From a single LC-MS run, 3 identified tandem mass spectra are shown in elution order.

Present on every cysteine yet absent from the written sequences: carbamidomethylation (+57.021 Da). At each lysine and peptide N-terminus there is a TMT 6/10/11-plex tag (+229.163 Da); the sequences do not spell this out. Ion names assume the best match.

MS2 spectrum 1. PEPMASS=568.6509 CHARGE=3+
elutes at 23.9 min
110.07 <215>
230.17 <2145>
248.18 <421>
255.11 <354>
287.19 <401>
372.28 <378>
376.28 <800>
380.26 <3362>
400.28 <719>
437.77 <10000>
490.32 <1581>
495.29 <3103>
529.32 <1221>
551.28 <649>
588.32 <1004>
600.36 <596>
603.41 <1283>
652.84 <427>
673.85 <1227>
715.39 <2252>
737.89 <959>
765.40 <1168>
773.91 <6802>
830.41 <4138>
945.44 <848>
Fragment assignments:
376.28 → y1
490.32 → y2
603.41 → y3
380.26 → y4++
437.77 → y5++
495.29 → y6++
588.32 → y8++
652.84 → y9++
287.19 → b1
400.28 → b2
529.32 → b3
600.36 → b4
715.39 → b5
830.41 → b6
945.44 → b7
551.28 → b8++
372.28 → a2
230.17 → cleaved tag
Potential peptides:
1. GIEADDDRLNK (confidence 0.99)

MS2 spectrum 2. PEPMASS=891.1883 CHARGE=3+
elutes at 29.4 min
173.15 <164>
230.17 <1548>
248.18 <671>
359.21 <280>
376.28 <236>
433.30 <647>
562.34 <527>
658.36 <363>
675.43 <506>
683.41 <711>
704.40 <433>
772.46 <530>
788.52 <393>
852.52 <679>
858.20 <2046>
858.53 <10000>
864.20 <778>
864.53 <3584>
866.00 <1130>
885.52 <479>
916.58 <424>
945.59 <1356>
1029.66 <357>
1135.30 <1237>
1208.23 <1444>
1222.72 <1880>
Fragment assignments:
376.28 → y1
433.30 → y2
562.34 → y3
675.43 → y4
788.52 → y5
916.58 → y6
1029.66 → y7
945.59 → y13++
359.21 → b1
704.40 → b8++
683.41 → b4-H3PO4
772.46 → b10-H3PO4++
858.20 → prec-H3PO4+++
230.17 → cleaved tag
858.53 → prec-H3PO4+++ 13C
Potential peptides:
1. EVRS[Phospho]PTKAPHLQLIEGK picked at isotope +1 (confidence 0.98)

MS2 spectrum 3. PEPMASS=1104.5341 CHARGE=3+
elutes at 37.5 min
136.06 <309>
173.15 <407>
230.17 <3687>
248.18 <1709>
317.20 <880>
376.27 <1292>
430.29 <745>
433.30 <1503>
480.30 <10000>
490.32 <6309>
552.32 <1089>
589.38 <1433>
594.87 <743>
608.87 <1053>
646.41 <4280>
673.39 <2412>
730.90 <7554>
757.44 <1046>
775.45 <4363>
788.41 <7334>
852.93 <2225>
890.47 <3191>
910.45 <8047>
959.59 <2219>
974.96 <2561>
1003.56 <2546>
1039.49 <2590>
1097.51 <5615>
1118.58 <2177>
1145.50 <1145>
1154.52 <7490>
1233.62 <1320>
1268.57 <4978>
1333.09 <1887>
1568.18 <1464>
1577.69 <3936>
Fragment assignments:
376.27 → y1
433.30 → y2
490.32 → y3
589.38 → y4
646.41 → y5
775.45 → y6
890.47 → y7
1003.56 → y8
1118.58 → y9
1233.62 → y10
317.20 → b1
430.29 → b2
959.59 → b5
480.30 → b5++
552.32 → b7++
608.87 → b8++
673.39 → b9++
730.90 → b10++
788.41 → b11++
852.93 → b12++
910.45 → b13++
974.96 → b14++
1039.49 → b15++
1154.52 → b17++
1268.57 → b19++
1333.09 → b20++
757.44 → y6-H2O
1145.50 → b17-H2O++
230.17 → cleaved tag
Potential peptides:
1. SLGKDGSLEDDEDEEDDLDEGVGGK picked at isotope +1 (confidence 0.99)

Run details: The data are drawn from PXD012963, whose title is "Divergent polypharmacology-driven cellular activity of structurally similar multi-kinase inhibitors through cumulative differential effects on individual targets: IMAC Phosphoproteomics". This one is from Homo sapiens. The protein sample was treated with trypsin for digestion. The instrument used was Q Exactive.